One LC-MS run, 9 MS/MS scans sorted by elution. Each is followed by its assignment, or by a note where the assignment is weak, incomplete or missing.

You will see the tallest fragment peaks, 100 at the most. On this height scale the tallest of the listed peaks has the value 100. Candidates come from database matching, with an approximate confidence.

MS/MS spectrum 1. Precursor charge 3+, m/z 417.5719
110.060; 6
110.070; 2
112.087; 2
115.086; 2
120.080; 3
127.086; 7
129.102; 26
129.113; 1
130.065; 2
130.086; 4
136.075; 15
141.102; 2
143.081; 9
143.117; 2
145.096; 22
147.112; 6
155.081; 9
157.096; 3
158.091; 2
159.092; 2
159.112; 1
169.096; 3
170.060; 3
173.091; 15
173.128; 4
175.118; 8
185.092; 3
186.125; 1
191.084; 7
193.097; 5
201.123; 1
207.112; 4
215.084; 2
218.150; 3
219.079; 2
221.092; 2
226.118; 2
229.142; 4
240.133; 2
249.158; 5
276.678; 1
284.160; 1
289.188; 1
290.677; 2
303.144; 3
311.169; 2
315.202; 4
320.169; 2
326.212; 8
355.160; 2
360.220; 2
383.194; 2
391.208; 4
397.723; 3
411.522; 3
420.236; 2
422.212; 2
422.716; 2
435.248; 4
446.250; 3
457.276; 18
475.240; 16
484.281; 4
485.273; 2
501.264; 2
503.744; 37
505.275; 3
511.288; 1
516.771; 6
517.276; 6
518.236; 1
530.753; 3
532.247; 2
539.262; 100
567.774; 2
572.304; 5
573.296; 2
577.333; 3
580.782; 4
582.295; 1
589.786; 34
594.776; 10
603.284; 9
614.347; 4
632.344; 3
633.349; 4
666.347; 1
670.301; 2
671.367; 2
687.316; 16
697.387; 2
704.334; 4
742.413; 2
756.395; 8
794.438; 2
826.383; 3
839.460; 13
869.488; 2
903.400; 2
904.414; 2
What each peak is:
| m/z | ion |
|---|---|
| 147.112 | y1 +K |
| 218.150 | y2 +A |
| 289.188 | y3 +A |
| 145.096 | y3++ |
| 360.220 | y4 +A |
| 457.276 | y5 +P |
| 229.142 | y5++ |
| 572.304 | y6 +D |
| 671.367 | y7 +V |
| 742.413 | y8 +A |
| 839.460 | y9 +P |
| 420.236 | y9++ |
| 484.281 | y10++ +K |
| 577.333 | y12++ +SV |
| 185.092 | b2 +PS |
| 284.160 | b3 +V |
| 290.677 | b6++ +KPA |
| 794.438 | b8 +VD |
| 397.723 | b8++ |
| 446.250 | b9++ +P |
| 129.102 | y1-H2O |
| 130.086 | y1-NH3 |
| 201.123 | y2-NH3 |
| 157.096 | a2 |
Sequence: PSVKPAVDPAAAK
Estimated confidence: very strong
Not ruled out: none close
Modified residues: none | Formula: C56H95N15O17 | Calculated mass: 1249.7030 Da | Bonds covered: 12 of 12 | Observed mass: 1249.694 Da

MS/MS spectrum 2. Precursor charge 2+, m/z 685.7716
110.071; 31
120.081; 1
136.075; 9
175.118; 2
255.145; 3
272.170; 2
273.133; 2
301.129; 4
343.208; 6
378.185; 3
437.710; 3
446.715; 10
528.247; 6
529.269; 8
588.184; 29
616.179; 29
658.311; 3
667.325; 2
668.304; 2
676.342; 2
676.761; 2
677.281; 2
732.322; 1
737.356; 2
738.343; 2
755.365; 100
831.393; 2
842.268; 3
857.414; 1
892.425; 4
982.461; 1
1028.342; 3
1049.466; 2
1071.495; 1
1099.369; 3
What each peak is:
| m/z | ion |
|---|---|
| 175.118 | y1 +R |
| 272.170 | y2 +P |
| 343.208 | y3 +A |
| 529.269 | y5 +GE |
| 658.311 | y6 +E |
| 755.365 | y7 +P |
| 378.185 | y7++ |
| 892.425 | y8 +H |
| 446.715 | y8++ |
| 528.247 | y9++ +Y |
| 616.179 | b5 |
| 842.268 | b7 +PE |
| 1028.342 | b9 +GE |
| 1099.369 | b10 +A |
| 255.145 | y2-NH3 |
| 737.356 | y7-H2O |
| 738.343 | y7-NH3 |
| 437.710 | y8-H2O++ |
| 588.184 | a5 |
| 676.761 | p-H2O++ |
| 273.133 | int(YH-CO) |
| 301.129 | int(YH) |
| 110.071 | imm. H |
| 136.075 | imm. Y |
Sequence: C[+39.9949]GDYHPEGEAPR
Estimated confidence: moderate
Not ruled out: none close
Observed mass: 1369.529 Da

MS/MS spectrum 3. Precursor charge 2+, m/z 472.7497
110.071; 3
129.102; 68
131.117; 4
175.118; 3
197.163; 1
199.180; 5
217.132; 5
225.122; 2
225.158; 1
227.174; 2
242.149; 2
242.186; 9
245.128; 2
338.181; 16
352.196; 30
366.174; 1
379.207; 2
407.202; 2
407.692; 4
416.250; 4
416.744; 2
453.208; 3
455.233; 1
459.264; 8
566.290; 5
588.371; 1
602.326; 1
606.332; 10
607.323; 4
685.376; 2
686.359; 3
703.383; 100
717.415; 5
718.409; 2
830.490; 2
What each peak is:
| m/z | ion |
|---|---|
| 175.118 | y1 +R |
| 338.181 | y2 +Y |
| 453.208 | y3 +D |
| 566.290 | y4 +I |
| 242.149 | b2 +LQ |
| 379.207 | b3 +H |
| 607.323 | b5 +ID |
| 407.202 | y6-H2O++ |
| 407.692 | y6-NH3++ |
| 225.122 | b2-NH3 |
| 110.071 | imm. H |
Sequence: LQHIDYR
Estimated confidence: moderate
Not ruled out: none close
Observed mass: 943.485 Da

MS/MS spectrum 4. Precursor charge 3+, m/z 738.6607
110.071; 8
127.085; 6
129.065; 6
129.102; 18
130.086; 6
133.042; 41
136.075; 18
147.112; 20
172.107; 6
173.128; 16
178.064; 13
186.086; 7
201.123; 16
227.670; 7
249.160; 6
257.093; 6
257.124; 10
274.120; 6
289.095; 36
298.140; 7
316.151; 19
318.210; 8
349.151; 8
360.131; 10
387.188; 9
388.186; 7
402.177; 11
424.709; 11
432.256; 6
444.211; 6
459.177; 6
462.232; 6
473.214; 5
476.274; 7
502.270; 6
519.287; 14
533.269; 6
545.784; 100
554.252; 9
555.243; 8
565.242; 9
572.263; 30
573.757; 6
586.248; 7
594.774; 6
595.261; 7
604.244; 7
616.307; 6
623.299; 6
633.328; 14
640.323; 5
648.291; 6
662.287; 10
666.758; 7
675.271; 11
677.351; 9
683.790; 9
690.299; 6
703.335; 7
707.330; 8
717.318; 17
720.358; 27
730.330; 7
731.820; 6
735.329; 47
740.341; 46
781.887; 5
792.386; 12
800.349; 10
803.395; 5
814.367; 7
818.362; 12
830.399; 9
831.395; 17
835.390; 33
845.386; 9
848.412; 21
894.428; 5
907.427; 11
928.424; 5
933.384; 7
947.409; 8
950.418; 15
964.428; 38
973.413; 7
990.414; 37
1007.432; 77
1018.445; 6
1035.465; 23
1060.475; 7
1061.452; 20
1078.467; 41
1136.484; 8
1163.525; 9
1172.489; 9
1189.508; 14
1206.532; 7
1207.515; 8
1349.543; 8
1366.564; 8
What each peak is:
| m/z | ion |
|---|---|
| 147.112 | y1 +K |
| 318.210 | y2 +K[+43.0058] |
| 432.256 | y3 +N |
| 519.287 | y4 +S |
| 633.328 | y5 +N |
| 720.358 | y6 +S |
| 835.390 | y7 +D |
| 950.418 | y8 +D |
| 1007.432 | y9 +G |
| 1078.467 | y10 +A |
| 1206.532 | y11 +Q |
| 1366.564 | y12 +C[+57.0215] |
| 683.790 | y12++ |
| 740.341 | y13++ +L |
| 201.123 | b2 +LS |
| 316.151 | b3 +D |
| 387.188 | b4 +A |
| 444.211 | b5 +G |
| 572.263 | b6 +Q |
| 735.329 | b7 +Y |
| 848.412 | b8 +L |
| 1136.484 | b10 +C[+57.0215]Q |
| 129.102 | y1-H2O |
| 130.086 | y1-NH3 |
| 502.270 | y4-NH3 |
| 616.307 | y5-NH3 |
| 703.335 | y6-NH3 |
| 818.362 | y7-NH3 |
| 933.384 | y8-NH3 |
| 990.414 | y9-NH3 |
| 1060.475 | y10-H2O |
| 1061.452 | y10-NH3 |
| 594.774 | y11-H2O++ |
| 595.261 | y11-NH3++ |
| 1349.543 | y12-NH3 |
| 675.271 | y12-NH3++ |
| 731.820 | y13-NH3++ |
| 298.140 | b3-H2O |
| 554.252 | b6-H2O |
| 555.243 | b6-NH3 |
| 717.318 | b7-H2O |
| 830.399 | b8-H2O |
| 831.395 | b8-NH3 |
| 1189.508 | b11-H2O |
| 173.128 | a2 |
| 707.330 | a7 |
| 129.065 | int(AG) |
| 186.086 | int(GQ) |
| 257.124 | int(AGQ) |
| 274.120 | int(LC[+57.0215]) |
| 289.095 | int(C[+57.0215]Q) |
| 349.151 | int(GQY) |
| 360.131 | int(C[+57.0215]QA) |
| 402.177 | int(LC[+57.0215]Q) |
| 462.232 | int(GQYL) |
| 473.214 | int(LC[+57.0215]QA) |
| 565.242 | int(QYLC[+57.0215]) |
| 133.042 | imm. C(cam) |
| 136.075 | imm. Y |
Sequence: LSDAGQYLC[+57.0215]QAGDDSNSNK[+43.0058]K
Estimated confidence: strong
Not ruled out: none close
Modified residues: carbamidomethylation on C9 and carbamylation on K19 | Formula: C88H140N28O37S | Calculated mass: 2212.9655 Da | Bonds covered: 18 of 19 | Observed mass: 2212.960 Da

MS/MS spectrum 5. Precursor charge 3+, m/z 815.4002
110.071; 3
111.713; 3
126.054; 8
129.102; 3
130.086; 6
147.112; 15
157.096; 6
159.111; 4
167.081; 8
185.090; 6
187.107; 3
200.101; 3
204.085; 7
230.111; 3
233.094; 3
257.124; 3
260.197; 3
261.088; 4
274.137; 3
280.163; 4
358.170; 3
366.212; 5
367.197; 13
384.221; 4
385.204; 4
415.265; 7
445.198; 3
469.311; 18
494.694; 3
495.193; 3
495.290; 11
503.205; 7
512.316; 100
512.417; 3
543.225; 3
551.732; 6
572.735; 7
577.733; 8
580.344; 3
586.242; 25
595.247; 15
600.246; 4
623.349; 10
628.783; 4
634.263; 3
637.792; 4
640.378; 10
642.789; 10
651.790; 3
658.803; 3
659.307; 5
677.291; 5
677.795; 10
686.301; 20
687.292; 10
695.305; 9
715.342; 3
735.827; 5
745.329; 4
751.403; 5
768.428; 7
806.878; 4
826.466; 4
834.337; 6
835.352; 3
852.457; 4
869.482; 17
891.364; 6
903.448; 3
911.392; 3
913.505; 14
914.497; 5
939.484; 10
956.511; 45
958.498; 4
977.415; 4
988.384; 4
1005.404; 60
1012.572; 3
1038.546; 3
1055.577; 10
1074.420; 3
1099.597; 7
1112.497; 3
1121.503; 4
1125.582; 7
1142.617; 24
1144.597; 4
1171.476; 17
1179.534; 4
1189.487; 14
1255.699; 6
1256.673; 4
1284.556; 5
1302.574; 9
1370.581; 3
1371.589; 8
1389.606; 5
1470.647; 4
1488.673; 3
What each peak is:
| m/z | ion |
|---|---|
| 147.112 | y1 +K |
| 415.265 | y3 +PK[+43.0058] |
| 512.316 | y4 +P |
| 640.378 | y5 +Q |
| 768.428 | y6 +Q |
| 869.482 | y7 +T |
| 956.511 | y8 +S |
| 1055.577 | y9 +V |
| 1142.617 | y10 +S |
| 1255.699 | y11 +I |
| 261.088 | b2 +ME |
| 600.246 | b5 +TTH |
| 834.337 | b7 +SF |
| 891.364 | b8 +G |
| 1005.404 | b9 +N |
| 503.205 | b9++ |
| 551.732 | b10++ +P |
| 1189.487 | b11 +S |
| 595.247 | b11++ |
| 1302.574 | b12 +I |
| 651.790 | b12++ |
| 1389.606 | b13 +S |
| 695.305 | b13++ |
| 1488.673 | b14 +V |
| 129.102 | y1-H2O |
| 130.086 | y1-NH3 |
| 495.290 | y4-NH3 |
| 623.349 | y5-NH3 |
| 751.403 | y6-NH3 |
| 852.457 | y7-NH3 |
| 939.484 | y8-NH3 |
| 1038.546 | y9-NH3 |
| 1125.582 | y10-NH3 |
| 988.384 | b9-NH3 |
| 494.694 | b9-NH3++ |
| 543.225 | b10-NH3++ |
| 1171.476 | b11-H2O |
| 586.242 | b11-H2O++ |
| 1284.556 | b12-H2O |
| 642.789 | b12-H2O++ |
| 1371.589 | b13-H2O |
| 686.301 | b13-H2O++ |
| 1470.647 | b14-H2O |
| 735.827 | b14-H2O++ |
| 233.094 | a2 |
| 977.415 | a9 |
| 157.096 | int(PS-CO) |
| 159.111 | int(SV-CO) |
| 167.081 | int(PS-H2O) |
| 185.090 | int(PS) |
| 187.107 | int(SV) |
| 230.111 | int(TQ) |
| 257.124 | int(QQ) |
| 274.137 | int(SVS) |
| 358.170 | int(TQQ) |
| 366.212 | int(PPK[+43.0058]) |
| 385.204 | int(PSIS) |
| 110.071 | imm. H |
| 495.193 | b9-NH3++ iso1 |
Sequence: METTHSFGNPSISVSTQQPPK[+43.0058]K
Estimated confidence: strong
Not ruled out: none close
Modified residues: carbamylation on K21 | Formula: C104H166N30O36S | Calculated mass: 2443.1802 Da | Bonds covered: 16 of 21 | Observed mass: 2443.179 Da

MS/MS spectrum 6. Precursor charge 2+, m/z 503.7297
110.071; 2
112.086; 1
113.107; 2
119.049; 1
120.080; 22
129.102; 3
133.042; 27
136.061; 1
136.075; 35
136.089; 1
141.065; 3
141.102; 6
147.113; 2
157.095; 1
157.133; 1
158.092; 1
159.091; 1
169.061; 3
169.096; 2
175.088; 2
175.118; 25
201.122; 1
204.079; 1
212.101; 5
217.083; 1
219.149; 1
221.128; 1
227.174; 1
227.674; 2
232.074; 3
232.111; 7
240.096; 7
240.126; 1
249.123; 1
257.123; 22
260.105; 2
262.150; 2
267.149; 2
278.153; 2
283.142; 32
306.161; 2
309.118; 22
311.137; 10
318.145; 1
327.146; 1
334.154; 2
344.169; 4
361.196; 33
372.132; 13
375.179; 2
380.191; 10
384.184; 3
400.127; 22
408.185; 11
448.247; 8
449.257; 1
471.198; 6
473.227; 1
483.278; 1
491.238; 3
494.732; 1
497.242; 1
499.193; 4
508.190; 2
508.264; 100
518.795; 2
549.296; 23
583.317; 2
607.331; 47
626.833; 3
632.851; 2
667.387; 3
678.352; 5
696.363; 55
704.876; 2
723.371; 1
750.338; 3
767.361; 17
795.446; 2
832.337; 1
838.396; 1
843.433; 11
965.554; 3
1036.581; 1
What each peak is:
| m/z | ion |
|---|---|
| 175.118 | y1 +R |
| 361.196 | y2 +W |
| 508.264 | y3 +F |
| 607.331 | y4 +V |
| 767.361 | y5 +C[+57.0215] |
| 384.184 | y5++ |
| 838.396 | y6 +A |
| 169.061 | b2 +[-18.0106]-EG |
| 240.096 | b3 +A |
| 400.127 | b4 +C[+57.0215] |
| 499.193 | b5 +V |
| 832.337 | b7 +FW |
| 158.092 | y1-NH3 |
| 344.169 | y2-NH3 |
| 491.238 | y3-NH3 |
| 750.338 | y5-NH3 |
| 141.065 | a2 |
| 212.101 | a3 |
| 372.132 | a4 |
| 471.198 | a5 |
| 204.079 | int(AC[+57.0215]-CO) |
| 232.074 | int(AC[+57.0215]) |
| 232.111 | int(C[+57.0215]V-CO) |
| 260.105 | int(C[+57.0215]V) |
| 334.154 | int(FW) |
| 112.086 | imm. R-NH3 |
| 120.080 | imm. F |
| 133.042 | imm. C(cam) |
| 159.091 | imm. W |
Sequence: [-18.0106]-EGAC[+57.0215]VFWR
Estimated confidence: moderate
Not ruled out: none close
Observed mass: 1005.445 Da

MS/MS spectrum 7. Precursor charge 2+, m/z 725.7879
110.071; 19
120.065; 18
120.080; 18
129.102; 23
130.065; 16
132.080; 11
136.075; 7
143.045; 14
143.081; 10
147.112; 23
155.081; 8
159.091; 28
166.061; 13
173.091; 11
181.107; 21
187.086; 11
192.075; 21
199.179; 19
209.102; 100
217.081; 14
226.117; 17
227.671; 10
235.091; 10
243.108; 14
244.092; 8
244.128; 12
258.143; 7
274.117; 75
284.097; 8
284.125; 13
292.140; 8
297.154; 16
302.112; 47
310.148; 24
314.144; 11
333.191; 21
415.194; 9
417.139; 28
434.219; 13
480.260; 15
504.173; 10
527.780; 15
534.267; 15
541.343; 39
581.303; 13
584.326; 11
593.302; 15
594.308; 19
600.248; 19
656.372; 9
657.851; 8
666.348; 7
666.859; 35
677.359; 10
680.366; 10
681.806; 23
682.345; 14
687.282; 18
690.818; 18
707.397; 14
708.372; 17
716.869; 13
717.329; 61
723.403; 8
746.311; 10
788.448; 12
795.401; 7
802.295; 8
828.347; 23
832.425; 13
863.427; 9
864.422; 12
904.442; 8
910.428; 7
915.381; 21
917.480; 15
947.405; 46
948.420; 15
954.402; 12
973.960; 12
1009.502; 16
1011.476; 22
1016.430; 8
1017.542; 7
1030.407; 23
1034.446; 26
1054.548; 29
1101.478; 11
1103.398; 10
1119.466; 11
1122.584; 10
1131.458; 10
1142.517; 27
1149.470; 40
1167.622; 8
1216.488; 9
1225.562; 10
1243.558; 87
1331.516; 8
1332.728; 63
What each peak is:
| m/z | ion |
|---|---|
| 120.065 | y1 +T |
| 235.091 | y2 +D |
| 687.282 | y6 |
| 947.405 | y8 +PY |
| 1034.446 | y9 +S |
| 1149.470 | y10 +D |
| 302.112 | b2 +DW |
| 417.139 | b3 +D |
| 504.173 | b4 +S |
| 1103.398 | b9 |
| 1216.488 | b10 +L |
| 1331.516 | b11 +D |
| 217.081 | y2-H2O |
| 1016.430 | y9-H2O |
| 1131.458 | y10-H2O |
| 274.117 | a2 |
| 110.071 | imm. H |
| 136.075 | imm. Y |
| 159.091 | imm. W |
Sequence: DWDSPYSHDLDT
Estimated confidence: very strong
Not ruled out: none close
Modified residues: none | Formula: C63H83N15O25 | Calculated mass: 1449.5685 Da | Bonds covered: 7 of 11 | Observed mass: 1449.561 Da

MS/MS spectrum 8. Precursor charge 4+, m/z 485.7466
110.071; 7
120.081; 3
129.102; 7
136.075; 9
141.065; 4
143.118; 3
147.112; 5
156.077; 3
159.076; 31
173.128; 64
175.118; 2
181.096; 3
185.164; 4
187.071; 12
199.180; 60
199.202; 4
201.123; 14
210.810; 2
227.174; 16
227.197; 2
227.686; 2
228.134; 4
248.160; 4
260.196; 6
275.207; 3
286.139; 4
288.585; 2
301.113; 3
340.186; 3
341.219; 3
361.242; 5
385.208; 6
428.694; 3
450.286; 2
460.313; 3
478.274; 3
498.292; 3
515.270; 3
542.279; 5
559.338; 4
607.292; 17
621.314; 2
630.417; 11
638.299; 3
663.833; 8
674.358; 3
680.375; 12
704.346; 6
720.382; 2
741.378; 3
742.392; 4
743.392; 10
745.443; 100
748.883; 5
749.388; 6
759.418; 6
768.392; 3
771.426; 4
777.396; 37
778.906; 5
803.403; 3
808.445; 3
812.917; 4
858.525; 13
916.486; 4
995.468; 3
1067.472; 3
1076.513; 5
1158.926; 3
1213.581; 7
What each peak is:
| m/z | ion |
|---|---|
| 147.112 | y1 +K |
| 275.207 | y2 +K |
| 559.338 | y4 +FH |
| 674.358 | y5 +D |
| 803.403 | y6 +E |
| 916.486 | y7 +I |
| 1076.513 | y8 +C[+57.0215] |
| 1213.581 | y9 +H |
| 607.292 | y9++ |
| 663.833 | y10++ +I |
| 720.382 | y11++ +L |
| 748.883 | y12++ +G |
| 777.396 | y13++ +G |
| 812.917 | y14++ +A |
| 542.279 | y14+++ |
| 201.123 | b2 +TV |
| 129.102 | y1-H2O |
| 768.392 | y13-H2O++ |
| 173.128 | a2 |
| 228.134 | int(GGL) |
| 286.139 | int(VDA) |
| 301.113 | int(DAGG) |
| 341.219 | int(GGLI) |
| 110.071 | imm. H |
| 120.081 | imm. F |
| 749.388 | y12++ iso1 |
Sequence: TVDAGGLIHC[+57.0215]IEDFHKK
Estimated confidence: very strong
Not ruled out: none close
Modified residues: carbamidomethylation on C10 | Formula: C85H134N24O26S | Calculated mass: 1938.9622 Da | Bonds covered: 14 of 16 | Observed mass: 1938.957 Da

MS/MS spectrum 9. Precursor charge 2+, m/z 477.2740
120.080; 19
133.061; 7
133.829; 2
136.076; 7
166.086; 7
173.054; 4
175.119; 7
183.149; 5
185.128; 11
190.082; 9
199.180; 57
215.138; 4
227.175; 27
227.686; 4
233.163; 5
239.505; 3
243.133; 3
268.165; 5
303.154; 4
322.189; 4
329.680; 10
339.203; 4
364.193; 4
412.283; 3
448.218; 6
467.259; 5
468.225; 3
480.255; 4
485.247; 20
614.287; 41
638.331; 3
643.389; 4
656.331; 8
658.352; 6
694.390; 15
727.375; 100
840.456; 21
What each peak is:
| m/z | ion |
|---|---|
| 175.119 | y1 +R |
| 322.189 | y2 +F |
| 485.247 | y3 +Y |
| 614.287 | y4 +E |
| 727.375 | y5 +I |
| 364.193 | y5++ |
| 840.456 | y6 +L |
| 227.175 | b2 +LL |
| 468.225 | y3-NH3 |
| 199.180 | a2 |
| 215.138 | int(IE-CO) |
| 243.133 | int(IE) |
| 120.080 | imm. F |
| 136.076 | imm. Y |
Sequence: LLIEYFR
Estimated confidence: very strong
Not ruled out: none close
Modified residues: none | Formula: C47H72N10O11 | Calculated mass: 952.5382 Da | Bonds covered: 6 of 6 | Observed mass: 952.533 Da

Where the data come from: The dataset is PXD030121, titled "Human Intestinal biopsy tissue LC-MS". The sample under study is from Homo sapiens. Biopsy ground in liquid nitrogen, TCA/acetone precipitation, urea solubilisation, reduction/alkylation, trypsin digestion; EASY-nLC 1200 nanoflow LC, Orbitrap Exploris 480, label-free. Conditions of this sample: material: colon biopsy tissue; clinical group: severe ulcerative colitis; treatment: none (no infliximab history). Proteins were cut into peptides with trypsin. Note that the data were acquired on Orbitrap Exploris 480 with HCD fragmentation.